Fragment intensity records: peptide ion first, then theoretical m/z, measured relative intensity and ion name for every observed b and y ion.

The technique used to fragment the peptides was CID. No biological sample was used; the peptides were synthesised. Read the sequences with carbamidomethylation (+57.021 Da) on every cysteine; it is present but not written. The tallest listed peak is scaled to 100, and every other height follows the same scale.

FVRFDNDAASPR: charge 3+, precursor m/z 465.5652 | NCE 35
1036.48 / 1% = b9, 992.44 / 1% = y9, 965.45 / 1% = b8
894.41 / 5% = b7, 845.37 / 1% = y8, 779.38 / 6% = b6
730.35 / 4% = y7, 665.34 / 5% = b5, 624.31 / 3% = y11++
616.30 / 11% = y6, 574.78 / 20% = y10++, 562.26 / 3% = b10++
550.31 / 4% = b4, 518.75 / 17% = b9++, 501.28 / 27% = y5
496.73 / 7% = y9++, 483.23 / 46% = b8++, 447.71 / 62% = b7++
430.24 / 100% = y4, 423.19 / 3% = y8++, 403.25 / 9% = b3
390.20 / 11% = b6++, 365.68 / 6% = y7++, 359.20 / 54% = y3
333.17 / 7% = b5++, 308.66 / 3% = y6++, 275.66 / 1% = b4++
272.17 / 7% = y2, 251.14 / 4% = y5++, 247.14 / 5% = b2
215.62 / 3% = y4++, 202.13 / 1% = b3++, 180.11 / 1% = y3++
175.12 / 4% = y1, 136.59 / 1% = y2++

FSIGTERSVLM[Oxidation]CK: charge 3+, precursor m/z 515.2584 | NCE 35
977.51 / 1% = b9, 878.44 / 1% = b8, 791.40 / 1% = b7
753.36 / 1% = y6, 699.33 / 29% = b12++, 698.85 / 29% = y12++
666.33 / 1% = y5, 655.33 / 100% = y11++, 635.30 / 1% = b6
619.32 / 1% = b11++, 598.79 / 40% = y10++, 570.28 / 7% = y9++
567.26 / 7% = y4, 506.26 / 5% = b5, 489.26 / 4% = b9++
455.24 / 1% = y7++, 454.18 / 1% = y3, 439.72 / 1% = b8++
405.21 / 1% = b4, 396.21 / 1% = b7++, 377.19 / 1% = y6++
348.19 / 1% = b3, 307.14 / 1% = y2, 284.14 / 1% = y4++
235.11 / 11% = b2, 227.59 / 1% = y3++, 147.11 / 1% = y1

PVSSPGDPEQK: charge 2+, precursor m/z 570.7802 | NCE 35
1043.50 / 3% = y10, 994.45 / 3% = b10, 944.43 / 95% = y9
866.39 / 8% = b9, 857.40 / 16% = y8, 770.37 / 57% = y7
737.35 / 1% = b8, 673.32 / 3% = y6, 640.29 / 65% = b7
616.29 / 1% = y5, 525.27 / 1% = b6, 522.25 / 1% = y10++
501.27 / 100% = y4, 472.72 / 1% = y9++, 468.25 / 2% = b5
429.20 / 1% = y8++, 404.21 / 1% = y3, 385.69 / 4% = y7++
371.19 / 15% = b4, 337.16 / 1% = y6++, 284.16 / 8% = b3
275.17 / 6% = y2, 197.13 / 17% = b2

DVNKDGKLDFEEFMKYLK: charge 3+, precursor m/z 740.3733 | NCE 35
1796.85 / 1% = b15, 1762.87 / 1% = y14, 1668.76 / 1% = b14
1647.85 / 1% = y13, 1590.82 / 1% = y12, 1537.72 / 1% = b13
1462.73 / 3% = y11, 1390.65 / 3% = b12, 1349.64 / 5% = y10
1261.61 / 3% = b11, 1234.62 / 16% = y9, 1132.56 / 3% = b10
1087.55 / 17% = y8, 1052.54 / 2% = y17++, 1037.00 / 91% = b17++
1003.01 / 65% = y16++, 985.49 / 24% = b9, 980.46 / 19% = b16++
958.51 / 37% = y7, 945.99 / 48% = y15++, 898.93 / 31% = b15++
881.94 / 100% = y14++, 870.47 / 9% = b8, 834.88 / 8% = b14++
829.46 / 35% = y6, 824.43 / 56% = y13++, 795.92 / 6% = y12++
769.36 / 10% = b13++, 757.38 / 11% = b7, 731.87 / 20% = y11++
695.83 / 28% = b12++, 682.40 / 35% = y5, 675.33 / 23% = y10++
631.31 / 18% = b11++, 629.29 / 7% = b6, 617.81 / 30% = y9++
572.27 / 20% = b5, 551.36 / 10% = y4, 544.28 / 5% = y8++
493.25 / 11% = b9++, 479.76 / 4% = y7++, 457.24 / 6% = b4
435.74 / 3% = b8++, 423.26 / 19% = y3, 415.24 / 4% = y6++
379.20 / 1% = b7++, 329.15 / 5% = b3, 315.15 / 1% = b6++
276.18 / 2% = y4++, 260.20 / 7% = y2, 229.12 / 2% = b4++
215.10 / 2% = b2, 212.13 / 1% = y3++

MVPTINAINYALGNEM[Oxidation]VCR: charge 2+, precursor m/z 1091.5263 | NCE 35
1847.90 / 2% = b17, 1753.84 / 1% = y15, 1640.75 / 11% = y14
1601.80 / 3% = b15, 1526.71 / 3% = y13, 1472.76 / 4% = b14
1455.67 / 11% = y12, 1358.71 / 3% = b13, 1342.59 / 16% = y11
1301.69 / 13% = b12, 1228.54 / 7% = y10, 1188.61 / 10% = b11
1117.57 / 7% = b10, 1065.48 / 36% = y9, 994.44 / 23% = y8
976.47 / 100% = y17++, 954.51 / 4% = b9, 881.36 / 44% = y7
877.42 / 3% = y15++, 840.46 / 10% = b8, 824.34 / 9% = y6
820.88 / 5% = y14++, 728.34 / 2% = y12++, 727.38 / 4% = b7
710.30 / 7% = y5, 671.80 / 1% = y11++, 656.34 / 3% = b6
614.78 / 1% = y10++, 581.25 / 3% = y4, 542.30 / 3% = b5
434.22 / 3% = y3, 429.22 / 1% = b4, 335.15 / 3% = y2

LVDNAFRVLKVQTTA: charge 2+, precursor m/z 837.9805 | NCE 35
1462.80 / 2% = y13, 1383.81 / 3% = b12, 1347.77 / 2% = y12
1255.75 / 55% = b11, 1233.73 / 2% = y11, 1162.69 / 9% = y10
1156.68 / 53% = b10, 1028.59 / 100% = b9, 1015.63 / 5% = y9
915.50 / 17% = b8, 859.52 / 3% = y8, 816.44 / 32% = b7
793.46 / 41% = b14++, 781.44 / 4% = y14++, 760.46 / 10% = y7
742.93 / 15% = b13++, 731.90 / 15% = y13++, 692.41 / 28% = b12++
674.39 / 33% = y12++, 660.34 / 5% = b6, 647.37 / 25% = y6
628.38 / 17% = b11++, 617.37 / 3% = y11++, 519.28 / 6% = y5
513.27 / 4% = b5, 508.32 / 2% = y9++, 458.26 / 3% = b8++
442.23 / 3% = b4, 430.27 / 5% = y8++, 420.21 / 11% = y4
328.19 / 1% = b3, 292.15 / 2% = y3

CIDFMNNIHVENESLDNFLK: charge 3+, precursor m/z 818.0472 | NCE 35
1616.68 / 1% = b13, 1487.64 / 1% = b12, 1444.71 / 2% = y12
1373.60 / 1% = b11, 1307.65 / 2% = y11, 1244.56 / 1% = b10
1208.58 / 4% = y10, 1153.51 / 1% = b19++, 1146.55 / 2% = y19++
1145.49 / 4% = b9, 1096.97 / 2% = b18++, 1090.01 / 100% = y18++
1079.54 / 4% = y9, 1032.50 / 20% = y17++, 1023.44 / 12% = b17++
1008.43 / 3% = b8, 966.42 / 3% = b16++, 965.49 / 4% = y8
958.96 / 25% = y16++, 895.34 / 2% = b7, 893.44 / 16% = y15++
852.36 / 1% = b14++, 836.45 / 9% = y7, 836.42 / 9% = y14++
808.85 / 12% = b13++, 781.30 / 3% = b6, 779.40 / 7% = y13++
749.42 / 2% = y6, 722.86 / 10% = y12++, 687.30 / 5% = b11++
667.26 / 3% = b5, 654.33 / 2% = y11++, 636.34 / 4% = y5
622.78 / 2% = b10++, 573.25 / 3% = b9++, 540.27 / 1% = y9++
536.22 / 2% = b4, 521.31 / 3% = y4, 483.25 / 1% = y8++
407.27 / 1% = y3, 389.15 / 5% = b3, 375.21 / 1% = y6++
318.67 / 1% = y5++, 274.12 / 3% = b2, 261.16 / 1% = y4++
260.20 / 1% = y2

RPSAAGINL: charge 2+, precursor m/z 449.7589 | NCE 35
767.42 / 40% = b8, 742.41 / 1% = y8, 653.37 / 100% = b7
645.36 / 3% = y7, 558.32 / 1% = y6, 540.29 / 18% = b6
487.29 / 3% = y5, 483.27 / 13% = b5, 416.25 / 4% = y4
412.23 / 6% = b4, 384.21 / 66% = b8++, 359.23 / 3% = y3
341.19 / 1% = b3, 327.19 / 28% = b7++, 270.65 / 1% = b6++
254.16 / 7% = b2, 246.14 / 52% = y2, 242.14 / 1% = b5++
132.10 / 4% = y1

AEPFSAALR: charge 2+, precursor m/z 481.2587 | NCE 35
787.40 / 1% = b8, 761.43 / 21% = y7, 674.31 / 1% = b7
664.38 / 1% = y6, 603.28 / 1% = b6, 532.24 / 1% = b5
517.31 / 1% = y5, 445.74 / 1% = y8++, 445.21 / 1% = b4
430.28 / 1% = y4, 381.22 / 100% = y7++, 359.24 / 1% = y3
298.14 / 1% = b3, 288.20 / 1% = y2, 215.64 / 1% = y4++
201.09 / 6% = b2, 175.12 / 1% = y1